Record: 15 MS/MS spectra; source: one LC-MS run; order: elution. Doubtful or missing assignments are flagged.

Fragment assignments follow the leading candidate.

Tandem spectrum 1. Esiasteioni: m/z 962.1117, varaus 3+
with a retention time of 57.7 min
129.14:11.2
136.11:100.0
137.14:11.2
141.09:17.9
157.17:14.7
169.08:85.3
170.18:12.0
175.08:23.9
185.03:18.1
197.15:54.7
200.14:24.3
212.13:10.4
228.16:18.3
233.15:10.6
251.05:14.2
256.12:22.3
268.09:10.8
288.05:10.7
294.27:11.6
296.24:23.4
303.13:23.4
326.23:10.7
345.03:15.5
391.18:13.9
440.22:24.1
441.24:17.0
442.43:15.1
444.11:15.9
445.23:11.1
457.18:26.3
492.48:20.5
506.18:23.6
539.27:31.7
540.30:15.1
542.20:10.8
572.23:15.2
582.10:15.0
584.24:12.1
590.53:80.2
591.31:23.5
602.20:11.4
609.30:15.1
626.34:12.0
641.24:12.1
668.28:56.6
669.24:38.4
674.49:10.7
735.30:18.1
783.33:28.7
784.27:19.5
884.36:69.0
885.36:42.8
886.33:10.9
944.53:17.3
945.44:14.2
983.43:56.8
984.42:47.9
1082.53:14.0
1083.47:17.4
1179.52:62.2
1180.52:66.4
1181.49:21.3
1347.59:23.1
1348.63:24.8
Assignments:
175.08 → y1 +R
303.13 → y2 +Q
440.22 → y3 +H
539.27 → y4 +V
668.28 → y5 +E
783.33 → y6 +D
884.36 → y7 +T
983.43 → y8 +V
492.48 → y8(2+)
1082.53 → y9 +V
1179.52 → y10 +P
590.53 → y10(2+)
1347.59 → y12 +PA
674.49 → y12(2+)
444.11 → b5
602.20 → b7 +TG
584.24 → b7-H2O
129.14 → a2
136.11 → imm. Y
540.30 → y4+i
885.36 → y7+i
Putative IDs: {"VGN[Deamidated]GDTGPNTGGMGAYSPAPVVTDEVHQR": "40%"}

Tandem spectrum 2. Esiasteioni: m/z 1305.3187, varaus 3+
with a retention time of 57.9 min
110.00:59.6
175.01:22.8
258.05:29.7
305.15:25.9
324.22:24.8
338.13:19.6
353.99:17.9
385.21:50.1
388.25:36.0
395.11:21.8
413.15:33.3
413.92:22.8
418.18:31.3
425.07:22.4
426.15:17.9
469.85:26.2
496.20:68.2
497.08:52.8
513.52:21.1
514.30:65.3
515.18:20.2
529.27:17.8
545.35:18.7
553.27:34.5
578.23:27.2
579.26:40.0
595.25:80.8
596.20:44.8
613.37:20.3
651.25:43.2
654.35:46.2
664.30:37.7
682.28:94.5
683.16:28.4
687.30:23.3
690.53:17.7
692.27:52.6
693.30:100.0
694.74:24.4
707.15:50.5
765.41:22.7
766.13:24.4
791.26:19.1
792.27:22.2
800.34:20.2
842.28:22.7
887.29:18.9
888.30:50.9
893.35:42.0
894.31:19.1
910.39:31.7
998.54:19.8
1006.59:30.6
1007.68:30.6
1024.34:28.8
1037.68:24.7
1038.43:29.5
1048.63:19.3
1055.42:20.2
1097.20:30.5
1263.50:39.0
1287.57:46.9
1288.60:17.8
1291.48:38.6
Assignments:
175.01 → y1 +R
385.21 → y3 +PL
514.30 → y4 +E
651.25 → y5 +H
765.41 → y6 +N
1291.48 → y11
1263.50 → y22(2+)
888.30 → y23(3+) +H
258.05 → b2 +WA
496.20 → b4 +TH
553.27 → b5 +G
682.28 → b6 +E
694.74 → b13(2+)
692.27 → b19(3+)
664.30 → b6-H2O
1038.43 → a10 or b19(2+)
110.00 → imm. H
515.18 → y4+i
683.16 → b6+i
Putative IDs: {"WATHGEPSEANAHPHVSEHIVVVHNGIIENHEPLR as its M+1 isotope": "85%"}
Elemental formula: C172H258N54O52

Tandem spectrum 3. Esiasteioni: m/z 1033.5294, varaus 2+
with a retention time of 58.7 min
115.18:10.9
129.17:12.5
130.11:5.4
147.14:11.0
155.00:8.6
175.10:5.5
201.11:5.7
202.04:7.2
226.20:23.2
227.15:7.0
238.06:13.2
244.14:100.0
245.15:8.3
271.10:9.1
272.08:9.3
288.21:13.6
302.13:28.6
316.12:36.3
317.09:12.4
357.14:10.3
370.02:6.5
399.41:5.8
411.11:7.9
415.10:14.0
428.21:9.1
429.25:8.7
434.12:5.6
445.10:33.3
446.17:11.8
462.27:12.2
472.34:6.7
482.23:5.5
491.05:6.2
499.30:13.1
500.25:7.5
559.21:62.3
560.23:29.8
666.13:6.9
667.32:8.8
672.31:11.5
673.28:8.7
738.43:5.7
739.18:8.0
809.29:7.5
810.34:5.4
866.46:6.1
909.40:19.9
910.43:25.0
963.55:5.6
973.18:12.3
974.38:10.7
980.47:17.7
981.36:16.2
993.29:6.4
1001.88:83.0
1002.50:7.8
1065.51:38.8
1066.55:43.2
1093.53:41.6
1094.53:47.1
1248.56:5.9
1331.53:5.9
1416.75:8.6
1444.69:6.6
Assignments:
147.14 → y1 +K
244.14 → y2 +P
462.27 → y3 +W[Dioxidation]
559.21 → y4 +P
672.31 → y5 +L
973.18 → y8 +PGM[Oxidation]
357.14 → b3 +RAE
428.21 → b4 +A
499.30 → b5 +A
667.32 → b7 +PA
738.43 → b8 +A
809.29 → b9 +A
866.46 → b10 +G
980.47 → b12 +GG
1093.53 → b13 +I
226.20 → y2-H2O
445.10 → y3-NH3
411.11 → b4-NH3
482.23 → b5-NH3
963.55 → b12-NH3
129.17 → a1 or y1-H2O
446.17 → y3-NH3+i
560.23 → y4+i
Putative IDs: {"RAEAAPAAAGGGIPGM[Oxidation]LPW[Dioxidation]PK": "90%"}
Elemental formula: C91H144N26O27S

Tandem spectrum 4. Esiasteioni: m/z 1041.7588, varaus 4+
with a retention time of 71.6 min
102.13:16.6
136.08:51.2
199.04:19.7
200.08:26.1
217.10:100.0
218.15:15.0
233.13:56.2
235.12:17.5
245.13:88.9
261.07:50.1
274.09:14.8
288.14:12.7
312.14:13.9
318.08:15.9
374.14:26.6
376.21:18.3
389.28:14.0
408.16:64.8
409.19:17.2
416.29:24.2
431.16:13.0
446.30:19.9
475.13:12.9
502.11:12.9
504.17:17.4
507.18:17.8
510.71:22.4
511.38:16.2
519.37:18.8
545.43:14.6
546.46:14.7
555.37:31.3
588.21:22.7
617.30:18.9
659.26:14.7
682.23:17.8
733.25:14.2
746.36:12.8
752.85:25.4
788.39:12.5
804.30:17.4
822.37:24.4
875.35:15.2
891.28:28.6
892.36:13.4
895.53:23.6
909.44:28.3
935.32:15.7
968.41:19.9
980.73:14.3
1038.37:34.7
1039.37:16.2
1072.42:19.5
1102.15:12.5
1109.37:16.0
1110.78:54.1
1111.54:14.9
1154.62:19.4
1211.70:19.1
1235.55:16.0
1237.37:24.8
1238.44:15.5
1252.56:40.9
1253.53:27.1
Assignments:
416.29 → y3 +LRK
545.43 → y4 +E
682.23 → y5 +H
968.41 → y8 +TNA
1252.56 → y11 +GNL
752.85 → y13(2+) +HN[Deamidated]
788.39 → y14(2+) +A
980.73 → y18(2+)
1110.78 → y20(2+) +PY
261.07 → b2 +YP
217.10 → b4(2+) +TA
822.37 → b9
909.44 → b10 +S
1038.37 → b11 +E
1109.37 → b12 +A
555.37 → b12(2+)
1237.37 → b13 +Q
1235.55 → y11-NH3
733.25 → b8-H2O
804.30 → b9-H2O
891.28 → b10-H2O
233.13 → a2
895.53 → y16(2+) or y24(3+)
136.08 → imm. Y
892.36 → b10-H2O+i
1039.37 → b11+i
1238.44 → b13+i
1253.53 → y11+i
Putative IDs: {"YPTAGSSSASEAQPFYVNSPYGITLAHN[Deamidated]GNLTNAHELRK": "75%", "YPTAGSSSASEAQPFYVNSPYGITLAHNGN[Deamidated]LTNAHELRK": "10%"}

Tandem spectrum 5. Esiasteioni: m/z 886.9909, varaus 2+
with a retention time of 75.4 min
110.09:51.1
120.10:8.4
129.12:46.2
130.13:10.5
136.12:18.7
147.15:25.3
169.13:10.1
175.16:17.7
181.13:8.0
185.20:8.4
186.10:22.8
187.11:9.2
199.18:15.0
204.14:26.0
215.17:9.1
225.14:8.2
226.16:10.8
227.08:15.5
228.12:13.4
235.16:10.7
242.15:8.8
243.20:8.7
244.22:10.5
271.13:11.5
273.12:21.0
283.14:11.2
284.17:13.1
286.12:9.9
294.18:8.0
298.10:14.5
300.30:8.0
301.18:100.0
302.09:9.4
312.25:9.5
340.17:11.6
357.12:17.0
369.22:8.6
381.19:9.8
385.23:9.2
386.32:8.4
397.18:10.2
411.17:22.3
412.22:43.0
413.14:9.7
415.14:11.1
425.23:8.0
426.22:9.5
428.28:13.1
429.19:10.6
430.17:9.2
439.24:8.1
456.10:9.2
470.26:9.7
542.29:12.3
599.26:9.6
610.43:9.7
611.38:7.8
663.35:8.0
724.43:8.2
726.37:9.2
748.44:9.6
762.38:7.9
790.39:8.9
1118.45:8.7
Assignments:
147.15 → y1 +K
204.14 → y2 +G
301.18 → y3 +P
429.19 → y4 +Q
542.29 → y5 +I
726.37 → y7 +AL
186.10 → b2 +GK
357.12 → b4 +GN
456.10 → b5 +V
599.26 → b6 +E[Methyl]
762.38 → b7 +Y
1118.45 → b10 +WVA
129.12 → y1-H2O
283.14 → y3-H2O
284.17 → y3-NH3
411.17 → y4-H2O
412.22 → y4-NH3
169.13 → b2-NH3
225.14 → b3-H2O
226.16 → b3-NH3
340.17 → b4-NH3
439.24 → b5-NH3
215.17 → a3
428.28 → a5
136.12 → imm. Y
413.14 → y4-NH3+i
Putative IDs: {"GKGNVE[Methyl]YWVALIQPGK": "90%"}
Elemental formula: C83H129N21O22

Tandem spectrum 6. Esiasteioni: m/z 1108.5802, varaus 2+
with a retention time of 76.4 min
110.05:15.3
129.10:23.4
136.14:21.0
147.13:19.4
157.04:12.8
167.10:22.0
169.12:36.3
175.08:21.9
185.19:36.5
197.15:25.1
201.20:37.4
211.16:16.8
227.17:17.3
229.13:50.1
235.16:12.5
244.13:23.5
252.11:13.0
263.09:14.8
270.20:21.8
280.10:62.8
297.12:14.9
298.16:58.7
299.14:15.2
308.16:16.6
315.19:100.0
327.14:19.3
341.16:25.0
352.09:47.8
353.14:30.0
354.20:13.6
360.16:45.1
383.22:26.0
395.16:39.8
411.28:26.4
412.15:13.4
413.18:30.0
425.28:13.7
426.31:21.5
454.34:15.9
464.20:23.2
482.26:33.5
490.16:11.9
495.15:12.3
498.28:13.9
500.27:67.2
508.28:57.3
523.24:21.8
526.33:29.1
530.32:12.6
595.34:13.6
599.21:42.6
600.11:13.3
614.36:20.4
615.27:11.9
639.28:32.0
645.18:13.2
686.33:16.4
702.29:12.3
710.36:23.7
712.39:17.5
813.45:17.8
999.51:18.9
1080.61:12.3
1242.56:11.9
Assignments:
147.13 → y1 +K
315.19 → y3 +PA
500.27 → y5 +GQ
599.21 → y6 +V
712.39 → y7 +L
813.45 → y8 +T
999.51 → y10 +GE
1242.56 → y12 +QD
229.13 → b2 +[Delta:H(2)C(2)]-TT
413.18 → b4 +PS
526.33 → b5 +I
639.28 → b6 +I
710.36 → b7 +A
129.10 → y1-H2O
297.12 → y3-H2O
425.28 → y4-H2O
426.31 → y4-NH3
482.26 → y5-H2O
211.16 → b2-H2O
308.16 → b3-H2O
395.16 → b4-H2O
508.28 → b5-H2O
201.20 → a2
298.16 → a3
498.28 → a5
136.14 → imm. Y
600.11 → y6+i
Putative IDs: {"[Delta:H(2)C(2)]-TTPSIIAYTQDGETLVGQPAK": "90%"}

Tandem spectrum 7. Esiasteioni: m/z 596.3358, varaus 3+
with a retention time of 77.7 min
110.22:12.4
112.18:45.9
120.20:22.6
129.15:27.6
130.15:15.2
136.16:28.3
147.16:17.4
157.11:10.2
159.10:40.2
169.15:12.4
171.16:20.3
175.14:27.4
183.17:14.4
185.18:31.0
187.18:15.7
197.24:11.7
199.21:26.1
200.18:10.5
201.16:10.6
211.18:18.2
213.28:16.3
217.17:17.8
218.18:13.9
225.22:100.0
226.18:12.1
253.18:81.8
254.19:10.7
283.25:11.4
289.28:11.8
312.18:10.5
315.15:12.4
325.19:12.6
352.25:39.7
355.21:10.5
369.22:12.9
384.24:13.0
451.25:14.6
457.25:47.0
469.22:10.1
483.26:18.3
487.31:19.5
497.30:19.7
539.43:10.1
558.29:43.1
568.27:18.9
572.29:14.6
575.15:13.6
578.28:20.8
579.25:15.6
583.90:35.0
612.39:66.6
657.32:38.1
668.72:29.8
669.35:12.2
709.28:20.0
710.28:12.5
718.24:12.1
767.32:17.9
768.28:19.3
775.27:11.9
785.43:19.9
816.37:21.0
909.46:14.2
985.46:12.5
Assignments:
147.16 → y1 +K
289.28 → y3 +AA
457.25 → y5 +PA
572.29 → y6 +D
709.28 → y7 +H
355.21 → y7(2+)
909.46 → y9 +SI
583.90 → y11(2+) +PC[Carbamidomethyl]
612.39 → y12(2+) +G
668.72 → y13(2+) +I
768.28 → y15(2+) +VV
253.18 → b2 +[Delta:H(2)C(2)]-LL
352.25 → b3 +V
451.25 → b4 +V
483.26 → b9(2+)
785.43 → b15(2+)
129.15 → y1-H2O
201.16 → y2-NH3
112.18 → a1
225.22 → a2
718.24 → y14(2+) or b7
110.22 → imm. H
Putative IDs: {"[Delta:H(2)C(2)]-LLVVIGPC[Carbamidomethyl]SIHDPAAAK": "85%"}

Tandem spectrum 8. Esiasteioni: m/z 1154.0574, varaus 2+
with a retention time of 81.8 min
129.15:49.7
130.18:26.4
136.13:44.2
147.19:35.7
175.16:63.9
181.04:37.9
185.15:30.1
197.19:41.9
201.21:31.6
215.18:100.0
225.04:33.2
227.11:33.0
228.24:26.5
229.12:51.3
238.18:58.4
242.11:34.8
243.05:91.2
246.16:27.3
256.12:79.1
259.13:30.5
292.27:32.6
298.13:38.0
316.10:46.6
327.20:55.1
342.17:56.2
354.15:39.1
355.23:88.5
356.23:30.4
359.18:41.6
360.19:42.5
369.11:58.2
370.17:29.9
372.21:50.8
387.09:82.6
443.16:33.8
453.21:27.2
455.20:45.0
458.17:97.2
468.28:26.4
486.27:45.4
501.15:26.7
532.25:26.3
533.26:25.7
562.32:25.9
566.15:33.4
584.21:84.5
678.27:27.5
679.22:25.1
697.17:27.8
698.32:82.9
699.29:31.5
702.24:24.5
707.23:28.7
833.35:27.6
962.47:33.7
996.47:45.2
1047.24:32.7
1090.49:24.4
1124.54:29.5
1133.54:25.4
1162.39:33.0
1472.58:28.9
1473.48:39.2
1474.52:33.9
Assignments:
175.16 → y1 +R
702.24 → y6
833.35 → y7 +M
962.47 → y8 +E
1162.39 → y10 +AE
996.47 → y18(2+)
229.12 → b2 +MP
316.10 → b3 +S
387.09 → b4 +A
486.27 → b5 +V
298.13 → b3-H2O
369.11 → b4-H2O
468.28 → b5-H2O
201.21 → a2
359.18 → a4
678.27 → a7
136.13 → imm. Y
Putative IDs: {"MPSAVGYQPTLAEEMGVLQ[Deamidated]ER": "90%"}
Elemental formula: C99H159N25O34S2

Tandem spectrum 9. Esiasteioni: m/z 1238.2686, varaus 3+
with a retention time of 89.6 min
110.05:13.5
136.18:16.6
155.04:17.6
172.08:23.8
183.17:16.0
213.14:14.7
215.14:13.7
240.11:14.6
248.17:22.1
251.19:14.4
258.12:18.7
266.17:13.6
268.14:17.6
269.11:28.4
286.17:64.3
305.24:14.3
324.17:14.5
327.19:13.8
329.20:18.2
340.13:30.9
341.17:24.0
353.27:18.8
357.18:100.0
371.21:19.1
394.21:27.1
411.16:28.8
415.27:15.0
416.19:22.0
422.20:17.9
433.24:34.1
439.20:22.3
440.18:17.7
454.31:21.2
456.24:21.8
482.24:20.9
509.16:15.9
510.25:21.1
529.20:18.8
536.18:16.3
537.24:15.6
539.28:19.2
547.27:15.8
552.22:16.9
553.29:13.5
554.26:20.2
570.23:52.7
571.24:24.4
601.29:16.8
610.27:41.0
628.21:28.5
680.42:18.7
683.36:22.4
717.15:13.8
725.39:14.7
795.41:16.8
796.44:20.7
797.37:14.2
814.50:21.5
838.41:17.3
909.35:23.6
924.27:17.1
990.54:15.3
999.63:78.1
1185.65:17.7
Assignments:
248.17 → y2 +TK
305.24 → y3 +G
433.24 → y4 +Q
570.23 → y5 +H
683.36 → y6 +I
796.44 → y7 +L
814.50 → y14(2+)
999.63 → y18(2+)
1185.65 → y21(2+) +WGE
172.08 → b2 +NG
286.17 → b3 +N
357.18 → b4 +A
456.24 → b5 +V
415.27 → y4-H2O
416.19 → y4-NH3
155.04 → b2-NH3
268.14 → b3-H2O
269.11 → b3-NH3
340.13 → b4-NH3
439.20 → b5-NH3
554.26 → b6-NH3
258.12 → a3
329.20 → a4
110.05 → imm. H
136.18 → imm. Y
Putative IDs: {"NGNAVDYQTGPIIWGEPGTN[Deamidated]GQHAFYQLIHQGTK": "75%"}

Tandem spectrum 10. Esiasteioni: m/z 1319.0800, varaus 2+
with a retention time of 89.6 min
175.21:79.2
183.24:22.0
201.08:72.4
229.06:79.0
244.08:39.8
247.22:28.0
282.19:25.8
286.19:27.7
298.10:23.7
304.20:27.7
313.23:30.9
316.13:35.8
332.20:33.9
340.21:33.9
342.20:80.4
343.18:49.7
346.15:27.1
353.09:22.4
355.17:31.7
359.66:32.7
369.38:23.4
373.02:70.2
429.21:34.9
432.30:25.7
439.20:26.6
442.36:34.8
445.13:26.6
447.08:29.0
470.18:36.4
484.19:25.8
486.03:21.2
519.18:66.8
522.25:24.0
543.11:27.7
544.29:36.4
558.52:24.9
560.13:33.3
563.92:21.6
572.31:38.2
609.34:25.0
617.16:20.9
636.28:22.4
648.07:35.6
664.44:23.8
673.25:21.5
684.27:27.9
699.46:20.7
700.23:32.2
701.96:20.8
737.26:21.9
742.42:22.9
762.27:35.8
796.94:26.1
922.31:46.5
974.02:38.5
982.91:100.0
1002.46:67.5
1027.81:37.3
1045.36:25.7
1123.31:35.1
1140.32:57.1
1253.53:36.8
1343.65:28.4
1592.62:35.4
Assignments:
175.21 → y1 +R
304.20 → y2 +E
432.30 → y3 +Q
519.18 → y4 +S
762.27 → y6 +NE
922.31 → y7 +C[Carbamidomethyl]
1140.32 → y8 +W[Dioxidation]
1253.53 → y9 +I
1592.62 → y12 +PLE
796.94 → y12(2+)
982.91 → y16(2+)
229.06 → b2 +DI
342.20 → b3 +L
429.21 → b4 +S
544.29 → b5 +D
673.25 → b6 +E
1045.36 → b10
286.19 → y2-H2O
201.08 → a2
742.42 → a7
Putative IDs: {"DILSDEPGMSPLEIW[Dioxidation]C[Carbamidomethyl]NESQER": "90%"}
Elemental formula: C109H169N29O43S2

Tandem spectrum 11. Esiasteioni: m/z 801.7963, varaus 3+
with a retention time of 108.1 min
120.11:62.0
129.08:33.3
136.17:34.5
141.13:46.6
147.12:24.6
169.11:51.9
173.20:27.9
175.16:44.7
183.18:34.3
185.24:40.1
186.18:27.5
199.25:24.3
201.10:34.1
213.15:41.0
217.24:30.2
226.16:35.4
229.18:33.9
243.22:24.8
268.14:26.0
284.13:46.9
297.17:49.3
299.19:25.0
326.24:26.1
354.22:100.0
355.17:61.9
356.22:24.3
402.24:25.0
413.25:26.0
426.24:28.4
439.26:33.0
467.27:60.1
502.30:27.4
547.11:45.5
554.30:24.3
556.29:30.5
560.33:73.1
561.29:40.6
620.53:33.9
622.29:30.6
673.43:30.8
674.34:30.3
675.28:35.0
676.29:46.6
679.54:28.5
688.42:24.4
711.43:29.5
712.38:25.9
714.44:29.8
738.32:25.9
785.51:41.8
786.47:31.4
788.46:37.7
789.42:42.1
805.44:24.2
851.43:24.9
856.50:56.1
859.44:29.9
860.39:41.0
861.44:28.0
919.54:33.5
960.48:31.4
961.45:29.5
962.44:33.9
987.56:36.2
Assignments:
147.12 → y1 +K
502.30 → y4 +ELL
714.44 → y6 +LV
785.51 → y7 +A
856.50 → y8 +A
987.56 → y9 +M
919.54 → y17(2+)
169.11 → b2 +[Delta:H(2)C(2)]-AA
297.17 → b3 +Q
354.22 → b4 +G
467.27 → b5 +I
129.08 → y1-H2O
243.22 → y2-NH3
141.13 → a2
326.24 → a4
Putative IDs: {"[Delta:H(2)C(2)]-AAQGIVPKPLDATQMAALVELLK": "90%"}

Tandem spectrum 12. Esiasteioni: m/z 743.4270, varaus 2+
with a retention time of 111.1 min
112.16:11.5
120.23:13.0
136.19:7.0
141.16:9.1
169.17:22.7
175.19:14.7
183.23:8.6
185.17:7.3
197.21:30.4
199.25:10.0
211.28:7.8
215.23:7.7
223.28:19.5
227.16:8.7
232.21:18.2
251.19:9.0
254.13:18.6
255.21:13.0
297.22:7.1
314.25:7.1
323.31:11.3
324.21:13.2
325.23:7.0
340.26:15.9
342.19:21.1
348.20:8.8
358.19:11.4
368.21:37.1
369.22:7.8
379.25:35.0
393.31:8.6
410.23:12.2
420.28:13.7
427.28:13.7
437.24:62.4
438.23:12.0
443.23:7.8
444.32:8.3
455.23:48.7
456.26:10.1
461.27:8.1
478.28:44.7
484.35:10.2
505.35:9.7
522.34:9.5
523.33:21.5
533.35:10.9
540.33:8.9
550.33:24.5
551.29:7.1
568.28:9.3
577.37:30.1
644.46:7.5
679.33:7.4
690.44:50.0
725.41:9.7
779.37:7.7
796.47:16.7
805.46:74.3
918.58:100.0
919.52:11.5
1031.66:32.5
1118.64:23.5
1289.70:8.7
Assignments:
175.19 → y1 +R
232.21 → y2 +G
379.25 → y3 +F
478.28 → y4 +V
577.37 → y5 +V
690.44 → y6 +L
805.46 → y7 +D
918.58 → y8 +L
1031.66 → y9 +L
1118.64 → y10 +S
1289.70 → y12 +GN
197.21 → b2 +[Delta:H(2)C(2)]-LG
254.13 → b3 +G
368.21 → b4 +N
455.23 → b5 +S
568.28 → b6 +L
796.47 → b8 +LD
215.23 → y2-NH3
461.27 → y4-NH3
437.24 → b5-H2O
550.33 → b6-H2O
779.37 → b8-NH3
112.16 → a1
169.17 → a2
340.26 → a4
427.28 → a5
540.33 → a6
120.23 → imm. F
369.22 → b4+i
456.26 → b5+i
919.52 → y8+i
Putative IDs: {"[Delta:H(2)C(2)]-LGGNSLLDLVVFGR": "90%"}

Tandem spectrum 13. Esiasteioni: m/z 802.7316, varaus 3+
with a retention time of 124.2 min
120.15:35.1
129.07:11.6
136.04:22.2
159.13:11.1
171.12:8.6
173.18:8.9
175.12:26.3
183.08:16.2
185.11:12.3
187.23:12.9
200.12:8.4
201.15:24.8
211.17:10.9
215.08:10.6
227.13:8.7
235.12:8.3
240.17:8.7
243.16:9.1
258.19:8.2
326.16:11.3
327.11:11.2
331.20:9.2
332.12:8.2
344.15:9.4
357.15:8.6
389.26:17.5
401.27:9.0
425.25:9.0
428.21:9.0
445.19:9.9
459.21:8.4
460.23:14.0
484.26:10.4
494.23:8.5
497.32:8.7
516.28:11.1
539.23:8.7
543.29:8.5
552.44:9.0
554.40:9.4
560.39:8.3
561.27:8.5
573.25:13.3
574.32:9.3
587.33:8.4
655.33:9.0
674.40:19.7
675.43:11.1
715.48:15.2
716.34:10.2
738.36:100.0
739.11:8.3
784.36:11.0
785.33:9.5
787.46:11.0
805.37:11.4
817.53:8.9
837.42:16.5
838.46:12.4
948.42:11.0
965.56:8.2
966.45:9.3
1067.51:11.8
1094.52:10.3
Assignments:
175.12 → y1 +R
401.27 → y3 +IL
516.28 → y4 +D
587.33 → y5 +A
715.48 → y7 +GA
805.37 → b7
552.44 → b10(2+) +LNA
573.25 → b5-H2O
787.46 → b7-H2O
129.07 → a1
120.15 → imm. F
Putative IDs: {"RGDDFITLNAEQAMQ[Deamidated]GAADILR": "25%", "RGDDFITLNAEQ[Deamidated]AMQGAADILR": "5%", "RGDDFITLN[Deamidated]AEQAMQGAADILR": "5%"}

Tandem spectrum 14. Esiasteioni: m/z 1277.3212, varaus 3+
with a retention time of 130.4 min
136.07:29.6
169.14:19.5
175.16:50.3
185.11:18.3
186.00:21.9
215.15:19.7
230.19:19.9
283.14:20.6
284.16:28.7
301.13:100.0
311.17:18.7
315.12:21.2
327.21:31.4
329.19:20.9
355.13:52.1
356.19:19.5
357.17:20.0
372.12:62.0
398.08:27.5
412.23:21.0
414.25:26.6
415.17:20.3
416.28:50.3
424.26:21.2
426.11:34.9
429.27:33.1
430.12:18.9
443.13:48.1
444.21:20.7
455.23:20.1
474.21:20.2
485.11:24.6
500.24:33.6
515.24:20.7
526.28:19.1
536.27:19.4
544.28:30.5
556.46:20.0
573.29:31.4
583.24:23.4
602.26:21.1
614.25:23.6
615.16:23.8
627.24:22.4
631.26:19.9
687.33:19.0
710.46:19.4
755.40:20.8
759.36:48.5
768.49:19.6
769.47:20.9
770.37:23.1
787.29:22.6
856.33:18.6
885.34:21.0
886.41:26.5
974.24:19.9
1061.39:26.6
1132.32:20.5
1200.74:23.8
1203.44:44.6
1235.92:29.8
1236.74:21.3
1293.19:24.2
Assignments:
175.16 → y1 +R
416.28 → y3 +LK
759.36 → y6 +PMD
1061.39 → y9 +GMN
1203.44 → y11 +AA
602.26 → y11(2+)
687.33 → y13(2+) +AV
1200.74 → y22(2+)
1293.19 → y24(2+) +LA
186.00 → b2 +AN
301.13 → b3 +D
372.12 → b4 +A
443.13 → b5 +A
500.24 → b6 +G
615.16 → b7 +D
283.14 → b3-H2O
355.13 → b4-NH3
426.11 → b5-NH3
Putative IDs: {"ANDAAGDGTTTATVLAQSIITEGLK[Carbamidomethyl]AVAAGMNPMDLKR": "35%"}

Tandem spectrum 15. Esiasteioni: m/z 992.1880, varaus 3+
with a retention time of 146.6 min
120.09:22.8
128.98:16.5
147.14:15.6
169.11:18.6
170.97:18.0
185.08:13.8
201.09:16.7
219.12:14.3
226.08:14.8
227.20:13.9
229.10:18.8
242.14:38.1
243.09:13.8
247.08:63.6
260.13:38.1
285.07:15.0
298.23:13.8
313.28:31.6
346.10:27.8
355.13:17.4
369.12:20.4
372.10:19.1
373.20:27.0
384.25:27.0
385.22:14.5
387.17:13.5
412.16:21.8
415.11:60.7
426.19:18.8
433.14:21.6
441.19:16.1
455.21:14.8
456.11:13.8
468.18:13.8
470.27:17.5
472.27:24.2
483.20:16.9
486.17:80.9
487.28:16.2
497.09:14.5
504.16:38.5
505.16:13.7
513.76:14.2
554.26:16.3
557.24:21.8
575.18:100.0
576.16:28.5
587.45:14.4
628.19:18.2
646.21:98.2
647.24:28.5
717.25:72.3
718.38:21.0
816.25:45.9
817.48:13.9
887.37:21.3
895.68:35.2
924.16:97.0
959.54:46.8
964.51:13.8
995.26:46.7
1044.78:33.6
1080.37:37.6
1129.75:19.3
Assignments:
147.14 → y1 +K
260.13 → y2 +L
373.20 → y3 +I
472.27 → y4 +V
587.45 → y5 +D
964.51 → y8 +TEF
895.68 → y16(2+)
924.16 → y17(2+) +G
959.54 → y18(2+) +A
995.26 → y19(2+) +A
1044.78 → y20(2+) +V
1080.37 → y21(2+) +A
1129.75 → y22(2+) +V
247.08 → b2 +[Acetyl]-FG
346.10 → b3 +V
433.14 → b4 +S
504.16 → b5 +A
575.18 → b6 +A
646.21 → b7 +A
717.25 → b8 +A
816.25 → b9 +V
887.37 → b10 +A
128.98 → y1-H2O
242.14 → y2-H2O
455.21 → y4-NH3
229.10 → b2-H2O
415.11 → b4-H2O
486.17 → b5-H2O
557.24 → b6-H2O
628.19 → b7-H2O
219.12 → a2
120.09 → imm. F
487.28 → b5-H2O+i
505.16 → b5+i
576.16 → b6+i
647.24 → b7+i
718.38 → b8+i
Putative IDs: {"[Acetyl]-FGVSAAAAVAVAAGPAEAAEEKTEFDVILK": "90%"}
Elemental formula: C134H212N32O44

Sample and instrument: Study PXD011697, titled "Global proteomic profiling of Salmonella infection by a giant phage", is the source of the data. The sample was prepared from Salmonella phage SPN3US. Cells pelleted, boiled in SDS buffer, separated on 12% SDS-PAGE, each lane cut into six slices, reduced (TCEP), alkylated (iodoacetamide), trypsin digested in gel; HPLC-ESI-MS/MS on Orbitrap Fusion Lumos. Recorded for this sample: material: cells; medium: M9CA medium with glucose. The sample was digested using trypsin. Instrument = Orbitrap Fusion Lumos. Fragments were measured at unit resolution, so match them within 0.5 m/z.